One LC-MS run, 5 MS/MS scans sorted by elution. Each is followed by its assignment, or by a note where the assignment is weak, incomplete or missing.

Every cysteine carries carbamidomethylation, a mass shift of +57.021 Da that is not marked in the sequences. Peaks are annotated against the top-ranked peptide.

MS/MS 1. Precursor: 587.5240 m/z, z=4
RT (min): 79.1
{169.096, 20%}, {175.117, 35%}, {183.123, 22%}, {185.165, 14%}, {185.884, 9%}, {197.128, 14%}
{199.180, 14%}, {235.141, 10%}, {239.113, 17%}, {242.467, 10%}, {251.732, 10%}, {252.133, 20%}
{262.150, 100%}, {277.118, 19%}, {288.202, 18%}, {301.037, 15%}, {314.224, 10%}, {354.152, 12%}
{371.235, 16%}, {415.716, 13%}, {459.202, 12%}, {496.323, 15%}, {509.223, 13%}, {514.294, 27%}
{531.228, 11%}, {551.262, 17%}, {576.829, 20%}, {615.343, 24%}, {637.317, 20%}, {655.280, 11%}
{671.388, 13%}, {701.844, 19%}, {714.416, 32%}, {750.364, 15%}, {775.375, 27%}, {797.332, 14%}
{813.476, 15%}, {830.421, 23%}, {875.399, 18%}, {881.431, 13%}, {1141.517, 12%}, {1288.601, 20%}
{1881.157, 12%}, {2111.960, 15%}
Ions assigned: 175.12 (y1 +R), 262.15 (y2 +S), 637.32 (y10++), 701.84 (y11++ +E), 775.38 (y12++ +F), 239.11 (b2 +TH), 797.33 (b7), 830.42 (y7-H2O), 415.72 (y7-H2O++)
Ranked matches:
#1 THPAMCVFEYVYFARPDSR at M+1 | 90%
Share of listed intensity explained: 33%
Measured neutral mass: 2346.067 Da (M+1 peak)

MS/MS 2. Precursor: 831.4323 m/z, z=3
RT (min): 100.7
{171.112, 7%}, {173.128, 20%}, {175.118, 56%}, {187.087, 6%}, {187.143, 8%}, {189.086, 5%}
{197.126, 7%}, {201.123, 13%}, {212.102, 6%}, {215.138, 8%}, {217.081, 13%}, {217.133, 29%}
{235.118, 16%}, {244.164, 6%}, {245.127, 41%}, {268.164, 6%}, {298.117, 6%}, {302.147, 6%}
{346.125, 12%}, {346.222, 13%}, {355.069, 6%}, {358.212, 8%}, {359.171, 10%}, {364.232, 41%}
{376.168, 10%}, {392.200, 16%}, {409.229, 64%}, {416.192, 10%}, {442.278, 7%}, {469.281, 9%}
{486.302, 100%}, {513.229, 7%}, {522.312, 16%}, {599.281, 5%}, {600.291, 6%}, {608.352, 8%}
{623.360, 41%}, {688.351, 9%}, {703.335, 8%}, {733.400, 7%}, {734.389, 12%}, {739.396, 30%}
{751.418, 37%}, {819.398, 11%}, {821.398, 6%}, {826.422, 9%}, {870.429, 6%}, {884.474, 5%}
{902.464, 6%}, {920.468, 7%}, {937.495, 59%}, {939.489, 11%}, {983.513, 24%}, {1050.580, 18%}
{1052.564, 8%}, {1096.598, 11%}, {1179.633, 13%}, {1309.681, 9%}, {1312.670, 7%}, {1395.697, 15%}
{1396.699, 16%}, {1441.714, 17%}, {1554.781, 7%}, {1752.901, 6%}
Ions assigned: 175.12 (y1 +R), 409.23 (y3 +PH), 522.31 (y4 +L), 623.36 (y5 +T), 751.42 (y6 +Q), 937.50 (y7 +W), 1050.58 (y8 +I), 1179.63 (y9 +E), 1395.70 (y11 +SE), 1752.90 (y14 +PFI), 364.23 (b3 +LLH), 608.35 (b5 +PF), 739.40 (b6 +M), 983.51 (b8 +PF), 1096.60 (b9 +I), 1312.67 (b11 +SE), 1441.71 (b12 +E), 392.20 (y3-NH3), 734.39 (y6-NH3), 920.47 (y7-NH3), 346.22 (b3-H2O), 173.13 (internal IS-CO), 187.14 (internal TL-CO), 189.09 (internal SE-CO), 197.13 (internal TL-H2O), 201.12 (internal IS), 215.14 (internal TL), 217.08 (internal SE), 217.13 (internal PF-CO), 235.12 (internal HP), 245.13 (internal PF), 346.13 (internal SEE), 358.21 (internal PFI), 376.17 (internal PFM), 416.19 (internal WQT), 513.23 (internal HPFM), 1396.70 (y11 isotope)
Ranked matches:
#1 LLHPFMPFISEEIWQTLPHR at M+1 | 99%
Share of listed intensity explained: 72%
Measured neutral mass: 2491.275 Da (M+1 peak)

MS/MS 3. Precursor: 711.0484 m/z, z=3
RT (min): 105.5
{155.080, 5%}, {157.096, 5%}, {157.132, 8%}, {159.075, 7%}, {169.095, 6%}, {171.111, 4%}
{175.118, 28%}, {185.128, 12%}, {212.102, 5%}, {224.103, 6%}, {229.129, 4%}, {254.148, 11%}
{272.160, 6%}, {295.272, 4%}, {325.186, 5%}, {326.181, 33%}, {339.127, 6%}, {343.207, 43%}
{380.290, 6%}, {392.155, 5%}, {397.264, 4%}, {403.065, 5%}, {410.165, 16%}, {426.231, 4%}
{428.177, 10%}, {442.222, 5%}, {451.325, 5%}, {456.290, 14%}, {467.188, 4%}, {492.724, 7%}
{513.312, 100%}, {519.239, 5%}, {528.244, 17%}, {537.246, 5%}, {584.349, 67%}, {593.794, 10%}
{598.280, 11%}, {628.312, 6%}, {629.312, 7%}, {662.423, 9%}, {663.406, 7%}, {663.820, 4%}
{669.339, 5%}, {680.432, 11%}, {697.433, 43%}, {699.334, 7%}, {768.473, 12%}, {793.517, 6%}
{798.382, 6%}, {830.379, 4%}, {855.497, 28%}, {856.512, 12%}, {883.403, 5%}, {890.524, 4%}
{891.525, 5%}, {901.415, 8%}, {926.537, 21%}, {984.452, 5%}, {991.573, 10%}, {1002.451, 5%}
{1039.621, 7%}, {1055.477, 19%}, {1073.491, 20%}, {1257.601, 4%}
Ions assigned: 175.12 (y1 +R), 343.21 (y3 +PA), 456.29 (y4 +I), 513.31 (y5 +G), 584.35 (y6 +A), 697.43 (y7 +L), 768.47 (y8 +A), 855.50 (y9 +S), 926.54 (y10 +A), 1039.62 (y11 +I), 428.18 (b5), 598.28 (b7 +GI), 699.33 (b8 +T), 229.13 (y2-NH3), 326.18 (y3-NH3), 339.13 (b4-H2O), 410.17 (b5-H2O), 467.19 (b6-H2O), 155.08 (internal GP), 157.13 (internal AI-CO), 159.08 (internal SA), 169.10 (internal PA), 171.11 (internal GI), 185.13 (internal AI), 254.15 (internal GIT-H2O), 272.16 (internal GIT), 426.23 (internal PSAGI)
Ranked matches:
#1 DGPSAGITM(ox)ATAIASALAGIPAR at M+3 | 90%
Share of listed intensity explained: 67%
Measured neutral mass: 2130.123 Da (M+3 peak)

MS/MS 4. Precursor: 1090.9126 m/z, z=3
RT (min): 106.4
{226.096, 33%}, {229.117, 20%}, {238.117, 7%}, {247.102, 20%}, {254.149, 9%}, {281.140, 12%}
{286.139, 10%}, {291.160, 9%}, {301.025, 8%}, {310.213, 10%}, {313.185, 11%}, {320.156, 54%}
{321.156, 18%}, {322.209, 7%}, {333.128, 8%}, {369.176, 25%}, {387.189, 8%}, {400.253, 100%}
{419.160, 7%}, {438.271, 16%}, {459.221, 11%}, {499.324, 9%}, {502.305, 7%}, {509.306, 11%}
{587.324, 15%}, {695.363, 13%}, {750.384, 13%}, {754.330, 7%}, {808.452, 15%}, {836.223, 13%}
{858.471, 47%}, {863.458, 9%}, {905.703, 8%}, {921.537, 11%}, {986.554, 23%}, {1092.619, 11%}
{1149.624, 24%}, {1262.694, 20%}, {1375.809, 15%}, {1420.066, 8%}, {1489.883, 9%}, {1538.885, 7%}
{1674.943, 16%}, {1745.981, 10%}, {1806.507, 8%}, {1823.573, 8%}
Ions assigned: 400.25 (y4), 499.32 (y5 +V), 858.47 (y8 +PDF), 986.55 (y9 +K), 1149.62 (y10 +Y), 1262.69 (y11 +L), 1375.81 (y12 +L), 1674.94 (y15 +ADI), 1745.98 (y16 +A), 1092.62 (y20++), 229.12 (b2 +DL), 286.14 (b3 +G), 387.19 (b4 +T), 754.33 (b7 +YGF), 369.18 (b4-H2O), 254.15 (internal PVG), 310.21 (internal PVL), 459.22 (internal PDFV)
Ranked matches:
#1 DLGTYGFLGYPVLQ(deam)AADILLYKPDFVPVGK | 80%
#2 DLGTYGFLGYPVLQAADILLYKPDFVPVGK at M+1 | 10%
The 1 Da shift has two readings: isotope or deamidation.
Measured neutral mass: 3269.716 Da

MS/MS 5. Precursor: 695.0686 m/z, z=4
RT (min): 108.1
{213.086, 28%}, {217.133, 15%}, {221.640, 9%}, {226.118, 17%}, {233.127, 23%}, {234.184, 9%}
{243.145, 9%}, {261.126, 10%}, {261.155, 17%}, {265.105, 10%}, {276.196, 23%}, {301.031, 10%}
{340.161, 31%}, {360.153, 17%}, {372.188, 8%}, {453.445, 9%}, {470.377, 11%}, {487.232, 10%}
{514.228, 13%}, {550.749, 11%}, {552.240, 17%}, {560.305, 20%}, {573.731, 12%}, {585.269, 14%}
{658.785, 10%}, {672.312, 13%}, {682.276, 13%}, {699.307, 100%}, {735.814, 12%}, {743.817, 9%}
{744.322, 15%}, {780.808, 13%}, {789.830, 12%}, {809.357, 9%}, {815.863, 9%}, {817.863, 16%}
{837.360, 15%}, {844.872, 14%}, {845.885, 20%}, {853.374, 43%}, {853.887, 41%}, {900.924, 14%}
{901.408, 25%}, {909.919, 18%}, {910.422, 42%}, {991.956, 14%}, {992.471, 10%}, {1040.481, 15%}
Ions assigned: 261.16 (y2 +NK), 560.31 (y5 +GIE), 744.32 (y14++), 817.86 (y15++ +F), 853.37 (y16++ +A), 909.92 (y17++ +L), 360.15 (b3 +FPD), 514.23 (b5 +PG), 585.27 (b6 +A), 699.31 (b7 +N), 243.15 (y2-H2O), 372.19 (y3-H2O), 735.81 (y14-NH3++), 809.36 (y15-NH3++), 844.87 (y16-NH3++), 900.92 (y17-H2O++), 901.41 (y17-NH3++), 682.28 (b7-NH3), 217.13 (a2), 213.09 (internal PD), 226.12 (internal PGA), 340.16 (internal PGAN), 552.24 (internal PDPGAN)
Ranked matches:
#1 FPDPGANPYLAFSAMLMAGLDGIENK and a calcium ion in place of two protons (+37.947 Da), position not fixed by the fragments | 40%
Measured neutral mass: 2776.245 Da

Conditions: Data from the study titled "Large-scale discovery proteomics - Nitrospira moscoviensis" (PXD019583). Sample source (organism): Nitrospira moscoviensis. Soluble proteins: bead/sonication lysis, TCA precipitation, urea, DTT/IAM, trypsin, high pH RP fractionation (8 fractions). Membranes: French press, ultracentrifugation, DDM solubilisation, LysC/trypsin/chymotrypsin digests, Oasis HLB. Nano-LC DDA on Q Exactive Plus, duplicate injections. Recorded for this sample: run type: fraction series; strain: M-1; genome: NZ_CP011801.1; material: cells; medium: NOB mineral salts medium with nitrite; setting: membrane bioreactor, steady state; extract: soluble protein fraction, high pH reversed-phase fractionated; fraction: high pH fraction 8. Proteolysis: trypsin.